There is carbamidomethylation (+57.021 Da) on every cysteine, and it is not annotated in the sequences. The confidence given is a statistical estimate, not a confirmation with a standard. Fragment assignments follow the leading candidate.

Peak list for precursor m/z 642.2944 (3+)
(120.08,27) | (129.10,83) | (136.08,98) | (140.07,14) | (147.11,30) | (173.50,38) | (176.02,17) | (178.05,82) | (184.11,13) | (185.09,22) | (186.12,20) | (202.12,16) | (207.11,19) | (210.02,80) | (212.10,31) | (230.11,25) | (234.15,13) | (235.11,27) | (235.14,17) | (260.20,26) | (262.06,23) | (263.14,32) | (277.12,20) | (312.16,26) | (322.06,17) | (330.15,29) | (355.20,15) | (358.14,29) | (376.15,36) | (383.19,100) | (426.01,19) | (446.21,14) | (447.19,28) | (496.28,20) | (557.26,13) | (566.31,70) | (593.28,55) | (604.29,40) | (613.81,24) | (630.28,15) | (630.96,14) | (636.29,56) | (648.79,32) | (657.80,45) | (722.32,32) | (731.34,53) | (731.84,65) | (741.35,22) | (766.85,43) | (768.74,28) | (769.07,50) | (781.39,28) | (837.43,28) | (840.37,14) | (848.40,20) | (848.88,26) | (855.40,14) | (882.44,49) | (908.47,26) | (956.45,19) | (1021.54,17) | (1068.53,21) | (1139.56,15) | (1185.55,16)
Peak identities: [(604.29, "y6"), (741.35, "y7 +H"), (855.40, "y8 +N"), (956.45, "y9 +T"), (1185.55, "y11 +TQ"), (593.28, "y11++"), (657.80, "y12++ +E"), (731.34, "y13++ +F"), (766.85, "y14++ +A"), (848.40, "y15++ +Y"), (230.11, "b2 +QT"), (648.79, "y12-H2O++"), (212.10, "b2-H2O"), (376.15, "b3-NH3"), (446.21, "b4-H2O"), (447.19, "b4-NH3"), (722.32, "b6-H2O"), (202.12, "a2"), (636.29, "precursor-H2O+++"), (120.08, "imm(F)"), (136.08, "imm(Y)"), (731.84, "y13++ 13C")]
Best candidate: QTYAFETQTNHGKDEGV - 99%
Mass error: +0.8 ppm; Bond coverage: 9 of 16; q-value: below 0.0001; Protein match: Rho GTPase-activating protein 30 (Arhgap30, Q640N3); Observed mass: 1923.861 Da; Order not fixed by the main ion series: Q1-T2, T7-Q8, G12-V17

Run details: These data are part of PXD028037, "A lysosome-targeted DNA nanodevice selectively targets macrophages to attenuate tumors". In terms of species, the sample is from Mus musculus. Cleavage enzyme: trypsin. Mass spectrometer Orbitrap Fusion Lumos, fragmentation HCD.